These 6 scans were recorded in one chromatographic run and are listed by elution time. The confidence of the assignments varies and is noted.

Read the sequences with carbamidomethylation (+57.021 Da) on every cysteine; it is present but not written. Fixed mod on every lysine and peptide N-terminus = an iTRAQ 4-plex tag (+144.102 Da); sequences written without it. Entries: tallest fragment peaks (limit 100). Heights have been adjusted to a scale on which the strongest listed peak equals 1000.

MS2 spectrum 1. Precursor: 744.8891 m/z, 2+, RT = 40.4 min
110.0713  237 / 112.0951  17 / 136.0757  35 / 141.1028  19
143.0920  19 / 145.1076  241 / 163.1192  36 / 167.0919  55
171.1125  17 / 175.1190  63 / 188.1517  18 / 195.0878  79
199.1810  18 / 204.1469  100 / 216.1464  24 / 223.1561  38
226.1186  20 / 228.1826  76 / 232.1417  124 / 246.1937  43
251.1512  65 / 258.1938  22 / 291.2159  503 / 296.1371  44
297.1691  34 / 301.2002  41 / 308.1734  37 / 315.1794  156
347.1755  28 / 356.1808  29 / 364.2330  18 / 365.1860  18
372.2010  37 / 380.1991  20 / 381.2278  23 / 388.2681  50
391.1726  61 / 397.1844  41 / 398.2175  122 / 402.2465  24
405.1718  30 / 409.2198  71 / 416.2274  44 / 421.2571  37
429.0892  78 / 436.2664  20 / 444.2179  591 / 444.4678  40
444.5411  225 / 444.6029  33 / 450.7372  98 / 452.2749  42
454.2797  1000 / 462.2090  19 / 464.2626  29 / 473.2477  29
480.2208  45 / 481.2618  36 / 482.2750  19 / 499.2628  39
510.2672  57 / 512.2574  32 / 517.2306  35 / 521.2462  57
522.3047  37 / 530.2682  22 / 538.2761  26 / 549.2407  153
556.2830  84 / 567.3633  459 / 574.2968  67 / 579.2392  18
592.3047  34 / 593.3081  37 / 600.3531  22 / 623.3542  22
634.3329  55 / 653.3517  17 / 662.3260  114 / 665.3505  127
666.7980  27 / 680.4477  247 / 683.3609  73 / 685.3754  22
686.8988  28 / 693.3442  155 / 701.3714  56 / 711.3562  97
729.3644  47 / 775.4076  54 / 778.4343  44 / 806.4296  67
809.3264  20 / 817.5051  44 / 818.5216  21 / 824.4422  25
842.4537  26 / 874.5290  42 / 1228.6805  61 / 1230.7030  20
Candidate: ST(ph)TTGHLIYK (60%) or STT(ph)TGHLIYK (25%) or STTT(ph)GHLIYK (10%)
Localization is not certain.
Assignments for the first candidate: y2 = 454.2797, y1 = 291.2159, y3 = 567.3633, y4 = 680.4477, intact tag = 145.1076, immonium H = 110.0713, b2-H3PO4 = 315.1794, b1 = 232.1417, a1 = 204.1469, b6-H3PO4 = 711.3562, GH internal = 195.0878, TGHL internal = 409.2198, b5-H3PO4 = 574.2968, HL internal = 251.1512, GH-CO internal = 167.0919, b3-H3PO4 = 416.2274, y5 = 817.5051, TGH internal = 296.1371, y6 = 874.5290, TTGH internal = 397.1844, HL-CO internal = 223.1561, GHL internal = 308.1734, GHLI internal = 421.2571, immonium Y = 136.0757, b6(2+) = 405.1718, b6-H3PO4(2+) = 356.1808, b7-H3PO4 = 824.4422, y5 iso1 = 818.5216, y2-H2O = 436.2664, b6 = 809.3264, HLI internal = 364.2330

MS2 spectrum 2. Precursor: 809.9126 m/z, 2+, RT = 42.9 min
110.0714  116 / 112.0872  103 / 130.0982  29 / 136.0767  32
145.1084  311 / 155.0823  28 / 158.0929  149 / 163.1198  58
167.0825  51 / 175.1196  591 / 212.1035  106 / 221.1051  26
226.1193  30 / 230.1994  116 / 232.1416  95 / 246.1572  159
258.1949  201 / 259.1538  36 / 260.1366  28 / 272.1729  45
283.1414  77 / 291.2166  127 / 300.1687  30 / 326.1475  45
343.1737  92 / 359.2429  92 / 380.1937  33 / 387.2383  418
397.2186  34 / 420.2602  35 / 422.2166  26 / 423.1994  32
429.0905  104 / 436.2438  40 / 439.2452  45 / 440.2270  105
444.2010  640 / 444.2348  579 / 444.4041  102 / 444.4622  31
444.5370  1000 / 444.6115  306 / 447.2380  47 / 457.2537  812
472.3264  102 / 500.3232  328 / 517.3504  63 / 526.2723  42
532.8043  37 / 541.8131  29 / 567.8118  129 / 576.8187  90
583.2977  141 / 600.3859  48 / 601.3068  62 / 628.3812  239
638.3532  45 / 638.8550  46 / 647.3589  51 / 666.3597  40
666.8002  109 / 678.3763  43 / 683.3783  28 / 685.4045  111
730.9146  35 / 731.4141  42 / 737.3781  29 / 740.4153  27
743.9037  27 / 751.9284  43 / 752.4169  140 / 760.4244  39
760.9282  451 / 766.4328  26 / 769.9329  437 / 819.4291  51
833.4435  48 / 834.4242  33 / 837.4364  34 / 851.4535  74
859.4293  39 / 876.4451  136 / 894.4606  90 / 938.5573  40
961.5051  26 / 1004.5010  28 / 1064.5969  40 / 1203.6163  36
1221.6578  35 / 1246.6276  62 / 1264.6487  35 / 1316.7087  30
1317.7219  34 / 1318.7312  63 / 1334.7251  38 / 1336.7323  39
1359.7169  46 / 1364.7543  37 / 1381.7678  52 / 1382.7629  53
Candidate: LELQGPRGS(ph)PNAR (99%)
Assignments: y4 = 457.2537, y1 = 175.1196, precursor-H3PO4(2+) = 760.9282, b2 = 387.2383, b3 = 500.3232, intact tag = 145.1084, b4 = 628.3812, b1 = 258.1949, y2 = 246.1572, y1-NH3 = 158.0929, y6-H3PO4 = 583.2977, y11-H3PO4(2+) = 567.8118, a1 = 230.1994, b5 = 685.4045, y4-NH3 = 440.2270, immonium R-NH3 = 112.0872, a3 = 472.3264, y3-NH3 = 343.1737, a2 = 359.2429, QGP internal = 283.1414, a4 = 600.3859, y9-H3PO4(2+) = 447.2380, b11-H3PO4(2+) iso1 = 638.8550, y4-H2O = 439.2452, b11-H3PO4(2+) = 638.3532, y5-H3PO4 = 526.2723, b7 = 938.5573, b9-H3PO4 = 1064.5969, b9-H3PO4(2+) = 532.8043

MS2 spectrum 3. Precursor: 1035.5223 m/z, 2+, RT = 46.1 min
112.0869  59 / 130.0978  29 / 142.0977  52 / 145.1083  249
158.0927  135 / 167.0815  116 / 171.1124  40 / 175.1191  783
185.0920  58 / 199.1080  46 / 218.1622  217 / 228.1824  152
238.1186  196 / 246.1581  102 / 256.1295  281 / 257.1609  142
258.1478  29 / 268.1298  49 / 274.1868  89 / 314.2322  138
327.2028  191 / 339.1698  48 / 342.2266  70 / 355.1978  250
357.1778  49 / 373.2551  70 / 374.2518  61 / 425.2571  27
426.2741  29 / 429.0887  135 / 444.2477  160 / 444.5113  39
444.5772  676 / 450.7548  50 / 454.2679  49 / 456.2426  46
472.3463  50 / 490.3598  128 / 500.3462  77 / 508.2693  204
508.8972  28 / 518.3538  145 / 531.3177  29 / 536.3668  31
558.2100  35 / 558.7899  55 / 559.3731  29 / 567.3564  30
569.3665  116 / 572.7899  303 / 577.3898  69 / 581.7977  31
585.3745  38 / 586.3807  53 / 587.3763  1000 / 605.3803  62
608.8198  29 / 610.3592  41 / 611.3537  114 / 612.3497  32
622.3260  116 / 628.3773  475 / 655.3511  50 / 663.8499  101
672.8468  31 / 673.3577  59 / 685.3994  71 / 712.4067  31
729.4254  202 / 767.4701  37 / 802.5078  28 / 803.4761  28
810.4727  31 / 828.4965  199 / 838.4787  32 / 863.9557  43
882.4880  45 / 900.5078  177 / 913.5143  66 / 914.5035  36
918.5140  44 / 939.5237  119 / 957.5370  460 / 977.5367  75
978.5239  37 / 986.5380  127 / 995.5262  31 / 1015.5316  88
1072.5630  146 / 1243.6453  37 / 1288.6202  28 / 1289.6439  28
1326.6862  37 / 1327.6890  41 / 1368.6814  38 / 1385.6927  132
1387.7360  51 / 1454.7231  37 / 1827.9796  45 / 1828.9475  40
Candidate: TKS(ph)PTDDEVTPSAVVR (98%)
Assignments: b3-H3PO4 = 587.3763, y1 = 175.1191, y6 = 628.3773, y9 = 957.5370, b8-H3PO4(2+) = 572.7899, PSA internal = 256.1295, PSAV internal = 355.1978, intact tag = 145.1083, a1 = 218.1622, y7 = 729.4254, y8 = 828.4965, PSA-H2O internal = 238.1186, b6-H3PO4 = 900.5078, y10 = 1072.5630, b2 = 518.3538, y2-NH3 = 257.1609, y1-NH3 = 158.0927, y13 = 1385.6927, a2 = 490.3598, precursor-H3PO4(2+) = 986.5380, y9-H2O = 939.5237, PS-H2O internal = 167.0815, b9-H3PO4(2+) = 622.3260, y6-NH3 = 611.3537, b1 = 246.1581, y2 = 274.1868, b7-H3PO4 = 1015.5316, b2-H2O = 500.3462, y3 = 373.2551, immonium R-NH3 = 112.0869, PS internal = 185.0920, PSAVV internal = 454.2679, TPSA internal = 357.1778, PT internal = 199.1080, y15-H3PO4(2+) = 863.9557, AV internal = 171.1124, y14-H3PO4 = 1454.7231, b9-H3PO4 = 1243.6453, PTDDE internal = 558.2100, y6-NH3 iso1 = 612.3497, b10-H3PO4(2+) = 672.8468, y7-NH3 = 712.4067, SAV internal = 258.1478

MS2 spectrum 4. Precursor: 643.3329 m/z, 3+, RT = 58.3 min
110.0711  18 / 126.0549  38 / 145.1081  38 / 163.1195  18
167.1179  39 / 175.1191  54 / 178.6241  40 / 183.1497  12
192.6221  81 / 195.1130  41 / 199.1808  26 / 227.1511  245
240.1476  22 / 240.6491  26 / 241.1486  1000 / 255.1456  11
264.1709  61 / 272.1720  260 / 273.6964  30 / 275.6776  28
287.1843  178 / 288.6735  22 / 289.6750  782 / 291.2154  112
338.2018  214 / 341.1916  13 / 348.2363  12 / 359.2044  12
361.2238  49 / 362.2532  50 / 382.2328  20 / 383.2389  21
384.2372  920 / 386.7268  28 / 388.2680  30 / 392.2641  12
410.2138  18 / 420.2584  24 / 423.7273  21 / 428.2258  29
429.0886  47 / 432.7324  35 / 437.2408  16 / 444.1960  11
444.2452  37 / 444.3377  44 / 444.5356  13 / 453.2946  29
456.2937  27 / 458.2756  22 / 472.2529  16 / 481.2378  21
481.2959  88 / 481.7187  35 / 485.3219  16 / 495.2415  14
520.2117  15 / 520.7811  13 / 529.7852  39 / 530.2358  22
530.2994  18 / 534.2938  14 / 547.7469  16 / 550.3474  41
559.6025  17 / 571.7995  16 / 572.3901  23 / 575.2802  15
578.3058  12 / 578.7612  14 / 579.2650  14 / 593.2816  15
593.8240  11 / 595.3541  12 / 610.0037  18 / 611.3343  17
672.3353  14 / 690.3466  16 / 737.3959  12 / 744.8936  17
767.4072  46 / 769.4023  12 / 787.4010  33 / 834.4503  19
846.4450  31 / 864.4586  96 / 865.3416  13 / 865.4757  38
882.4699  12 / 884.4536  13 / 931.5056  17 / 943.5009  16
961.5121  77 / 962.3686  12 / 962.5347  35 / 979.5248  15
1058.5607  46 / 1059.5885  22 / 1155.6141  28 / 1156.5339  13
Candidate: AAPPPPPPPPPLES(ph)SPR (50%) or AAPPPPPPPPPLESS(ph)PR (45%)
Localization is not certain.
Assignments for the first candidate: b3 = 384.2372, y2 = 272.1720, b2 = 287.1843, y8-H3PO4 = 864.4586, b4 = 481.2959, y9-H3PO4 = 961.5121, y1 = 175.1191, y10-H3PO4 = 1058.5607, y7-H3PO4 = 767.4072, y10-H3PO4(2+) = 529.7852, y8-H3PO4 iso1 = 865.4757, intact tag = 145.1081, y8(2+) = 481.7187, y8-H3PO4(2+) = 432.7324, a4 = 453.2946, y4-H3PO4 = 428.2258, y11-H3PO4 = 1155.6141, y9(2+) = 530.2358, PPLE internal = 437.2408, PPPLE internal = 534.2938, y10(2+) iso1 = 579.2650, y10(2+) = 578.7612, y10 = 1156.5339, y3-H2O = 341.1916, y3 = 359.2044, y11-H3PO4(2+) = 578.3058, y2-NH3 = 255.1456

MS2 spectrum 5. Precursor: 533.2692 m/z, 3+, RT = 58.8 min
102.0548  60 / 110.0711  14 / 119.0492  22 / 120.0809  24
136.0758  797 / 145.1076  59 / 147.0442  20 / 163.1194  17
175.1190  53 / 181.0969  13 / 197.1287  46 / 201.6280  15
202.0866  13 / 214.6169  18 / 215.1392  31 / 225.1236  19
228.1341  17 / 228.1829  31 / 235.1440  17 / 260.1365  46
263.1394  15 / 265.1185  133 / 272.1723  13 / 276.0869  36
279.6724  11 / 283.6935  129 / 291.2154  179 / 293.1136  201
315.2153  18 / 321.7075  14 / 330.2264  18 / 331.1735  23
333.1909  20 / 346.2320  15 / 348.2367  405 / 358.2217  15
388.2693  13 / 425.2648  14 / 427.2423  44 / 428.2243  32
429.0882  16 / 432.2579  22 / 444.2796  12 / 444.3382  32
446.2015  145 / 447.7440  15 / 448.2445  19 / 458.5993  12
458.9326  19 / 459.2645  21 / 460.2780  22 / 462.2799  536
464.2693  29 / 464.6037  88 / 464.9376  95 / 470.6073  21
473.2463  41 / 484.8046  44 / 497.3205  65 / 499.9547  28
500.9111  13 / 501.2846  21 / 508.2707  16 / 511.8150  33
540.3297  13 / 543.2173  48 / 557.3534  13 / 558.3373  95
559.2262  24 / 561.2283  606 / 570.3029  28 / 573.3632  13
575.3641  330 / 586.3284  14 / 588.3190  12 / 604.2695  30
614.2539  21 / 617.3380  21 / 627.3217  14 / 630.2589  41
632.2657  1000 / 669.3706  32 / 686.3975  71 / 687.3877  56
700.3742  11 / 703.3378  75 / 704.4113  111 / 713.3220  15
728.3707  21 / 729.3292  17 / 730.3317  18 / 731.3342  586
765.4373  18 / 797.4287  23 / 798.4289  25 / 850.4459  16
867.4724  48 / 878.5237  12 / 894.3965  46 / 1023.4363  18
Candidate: DADDAVYELNGK (99%)
Assignments: b5 = 632.2657, immonium Y = 136.0758, b4 = 561.2283, b6 = 731.3342, y3 = 462.2799, y2 = 348.2367, y4 = 575.3641, YE internal = 293.1136, y1 = 291.2154, b3 = 446.2015, YE-CO internal = 265.1185, y5 = 704.4113, y4-NH3 = 558.3373, a6 = 703.3378, y5-H2O = 686.3975, immonium E = 102.0548, intact tag = 145.1076, b4-H2O = 543.2173, y6 = 867.4724, b1 = 260.1365, b7 = 894.3965, a5 = 604.2695, b2 = 331.1735, b5-H2O = 614.2539, y2-H2O = 330.2264, b8 = 1023.4363, VY-CO internal = 235.1440, LN internal = 228.1341, y6-NH3 = 850.4459, b6-H2O = 713.3220, VY internal = 263.1394, y4-H2O = 557.3534, y4-NH3(2+) = 279.6724

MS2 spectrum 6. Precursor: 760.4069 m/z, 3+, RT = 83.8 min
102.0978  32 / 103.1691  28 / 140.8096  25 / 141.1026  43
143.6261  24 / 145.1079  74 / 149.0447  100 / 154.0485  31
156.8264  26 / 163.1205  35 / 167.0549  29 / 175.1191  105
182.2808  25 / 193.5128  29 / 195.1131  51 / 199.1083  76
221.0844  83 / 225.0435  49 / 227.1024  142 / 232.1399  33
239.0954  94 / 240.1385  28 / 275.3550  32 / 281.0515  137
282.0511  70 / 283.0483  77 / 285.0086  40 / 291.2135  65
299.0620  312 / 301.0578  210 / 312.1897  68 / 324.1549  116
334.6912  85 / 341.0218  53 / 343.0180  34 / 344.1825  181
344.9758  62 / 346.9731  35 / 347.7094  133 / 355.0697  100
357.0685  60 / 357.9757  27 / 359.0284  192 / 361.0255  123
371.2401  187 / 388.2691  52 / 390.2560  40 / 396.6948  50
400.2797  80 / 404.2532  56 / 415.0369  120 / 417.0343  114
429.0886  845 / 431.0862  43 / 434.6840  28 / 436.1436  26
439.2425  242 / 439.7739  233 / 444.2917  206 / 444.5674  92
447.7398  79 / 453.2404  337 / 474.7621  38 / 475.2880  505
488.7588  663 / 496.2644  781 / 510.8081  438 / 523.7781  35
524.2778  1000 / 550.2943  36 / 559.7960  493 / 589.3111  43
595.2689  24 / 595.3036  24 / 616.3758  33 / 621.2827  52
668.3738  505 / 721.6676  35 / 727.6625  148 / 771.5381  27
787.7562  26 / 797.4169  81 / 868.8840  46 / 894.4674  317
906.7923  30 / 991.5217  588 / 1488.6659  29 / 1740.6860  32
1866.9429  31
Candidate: VRPGS(ph)ALAAAVAPPEPAEPVR (99%)
Assignments: b9(2+) = 524.2778, y9(2+) = 496.2644, b8(2+) = 488.7588, y9 = 991.5217, b9-H3PO4(2+) = 475.2880, y6 = 668.3738, b10(2+) = 559.7960, b10-H3PO4(2+) = 510.8081, b7(2+) = 453.2404, y8 = 894.4674, b8-H3PO4(2+) = 439.7739, y3 = 371.2401, PE internal = 227.1024, b6-H3PO4(2+) = 347.7094, PPE internal = 324.1549, y1 = 175.1191, y6(2+) = 334.6912, y7 = 797.4169, b2 = 400.2797, y8(2+) = 447.7398, PE-CO internal = 199.1083, intact tag = 145.1079, b5-H3PO4(2+) = 312.1897, b7-H3PO4(2+) = 404.2532, PPEPAE internal = 621.2827, PP internal = 195.1131, b6(2+) = 396.6948

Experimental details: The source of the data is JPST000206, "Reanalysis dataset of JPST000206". Derived from Homo sapiens. Quantitative phosphoproteomics comparing a metastatic clone of the colorectal cancer cell line HCT116 with its non-metastatic parent clone. Recorded for this sample: strain: HCT116; material: cells; extract: IMAC phosphopeptide enrichment; itraq mix: metastatic clone (116, 117) and non-metastatic parent clone (114, 115). Protease: trypsin. Measured on LTQ Orbitrap Velos.